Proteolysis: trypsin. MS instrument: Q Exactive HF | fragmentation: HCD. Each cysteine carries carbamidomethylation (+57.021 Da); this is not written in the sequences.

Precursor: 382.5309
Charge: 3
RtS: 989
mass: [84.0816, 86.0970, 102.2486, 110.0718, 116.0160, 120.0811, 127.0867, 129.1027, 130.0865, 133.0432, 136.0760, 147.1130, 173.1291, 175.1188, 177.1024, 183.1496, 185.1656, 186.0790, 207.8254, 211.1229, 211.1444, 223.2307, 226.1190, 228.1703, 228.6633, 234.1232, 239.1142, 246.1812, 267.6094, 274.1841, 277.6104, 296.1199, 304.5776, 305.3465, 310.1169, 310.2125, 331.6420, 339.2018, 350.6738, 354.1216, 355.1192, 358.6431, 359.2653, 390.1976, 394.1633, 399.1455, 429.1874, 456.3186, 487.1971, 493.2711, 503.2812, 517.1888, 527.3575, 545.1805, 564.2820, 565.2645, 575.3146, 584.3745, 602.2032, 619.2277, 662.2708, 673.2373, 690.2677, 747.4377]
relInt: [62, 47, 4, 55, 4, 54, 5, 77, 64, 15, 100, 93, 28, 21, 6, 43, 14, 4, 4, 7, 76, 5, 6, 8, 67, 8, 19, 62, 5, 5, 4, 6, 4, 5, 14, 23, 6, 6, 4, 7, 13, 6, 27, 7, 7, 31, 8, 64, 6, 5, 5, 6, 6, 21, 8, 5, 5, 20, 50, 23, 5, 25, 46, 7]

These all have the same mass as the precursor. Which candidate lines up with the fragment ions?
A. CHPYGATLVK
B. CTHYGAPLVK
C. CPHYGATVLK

Option B. Matched b and y ions: 5 for A, 14 for B and 4 for C.

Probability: 99%
What each peak is: imm K-NH3 at 84.0816 | imm L/I at 86.0970 | imm H at 110.0718 | y1-H2O at 129.1027 | y1-NH3 at 130.0865 | a1 at 133.0432 | imm Y at 136.0760 | y1 at 147.1130 | int. PL-CO at 183.1496 | int. PL at 211.1444 | int. GAP at 226.1190 | y2-H2O at 228.1703 | y4^2+ at 228.6633 | int. TH at 239.1142 | y2 at 246.1812 | b5^2+ at 310.1169 | int. PLV at 310.2125 | int. GAPL at 339.2018 | y3 at 359.2653 | b7^2+ at 394.1633 | b3 at 399.1455 | int. HYGA at 429.1874 | y4 at 456.3186 | y9^2+ at 493.2711 | y5 at 527.3575 | y6 at 584.3745 | b5 at 619.2277 | a6 at 662.2708 | b6 at 690.2677 | y7 at 747.4377